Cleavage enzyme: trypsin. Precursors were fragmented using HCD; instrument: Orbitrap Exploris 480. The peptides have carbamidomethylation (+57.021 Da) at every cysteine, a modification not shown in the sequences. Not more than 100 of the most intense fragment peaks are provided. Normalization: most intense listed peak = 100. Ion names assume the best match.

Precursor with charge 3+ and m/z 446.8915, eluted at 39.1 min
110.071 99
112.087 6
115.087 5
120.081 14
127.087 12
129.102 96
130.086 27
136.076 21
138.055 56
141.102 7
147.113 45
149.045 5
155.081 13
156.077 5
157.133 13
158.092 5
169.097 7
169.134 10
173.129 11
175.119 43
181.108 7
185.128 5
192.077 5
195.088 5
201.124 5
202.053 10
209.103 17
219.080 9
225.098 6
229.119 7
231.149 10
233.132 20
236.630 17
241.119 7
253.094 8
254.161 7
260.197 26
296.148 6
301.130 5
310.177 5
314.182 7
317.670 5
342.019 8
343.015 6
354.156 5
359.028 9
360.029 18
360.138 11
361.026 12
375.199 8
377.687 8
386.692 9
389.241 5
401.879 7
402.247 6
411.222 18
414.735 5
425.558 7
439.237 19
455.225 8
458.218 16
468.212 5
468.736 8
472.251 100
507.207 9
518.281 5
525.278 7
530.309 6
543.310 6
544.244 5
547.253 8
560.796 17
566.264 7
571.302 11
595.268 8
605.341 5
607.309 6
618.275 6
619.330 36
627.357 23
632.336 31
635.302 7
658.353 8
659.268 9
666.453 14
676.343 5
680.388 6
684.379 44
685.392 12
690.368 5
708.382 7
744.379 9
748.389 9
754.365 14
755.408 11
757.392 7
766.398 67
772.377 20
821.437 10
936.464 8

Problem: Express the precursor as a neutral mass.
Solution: (m/z − 1.00728) × 3 = 1337.653 Da.

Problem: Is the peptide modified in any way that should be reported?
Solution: The answer is yes: oxidation on M2.

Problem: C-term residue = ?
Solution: R, arginine.

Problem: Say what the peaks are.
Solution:
- 110.071: imm(H)
- 684.379: y6
- 175.119: y1
- 627.357: y5
- 411.222: y7 2+
- 560.796: y10 2+
- 155.081: b2-CH4SO
- 821.437: y7
- 219.080: b2
- 936.464: y8
- 468.736: y8 2+
- 314.182: y5 2+
- 425.558: p-CH4SO 3+
- 525.278: y9 2+
- 530.309: y4
- 402.247: y3
- 112.087: imm(R-NH3)
- 158.092: y1-NH3

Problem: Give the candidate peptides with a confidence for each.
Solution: AM(+15.99)AIDHGPQNIR, confident, 99%
Probable co-eluting peptide: KFTEELK, 2+, precursor 447.75. Ions: y1 147.113, y2 260.197, y3 389.241, y4 518.281, y5 619.330, b5 635.302, b6 748.389, y6 766.398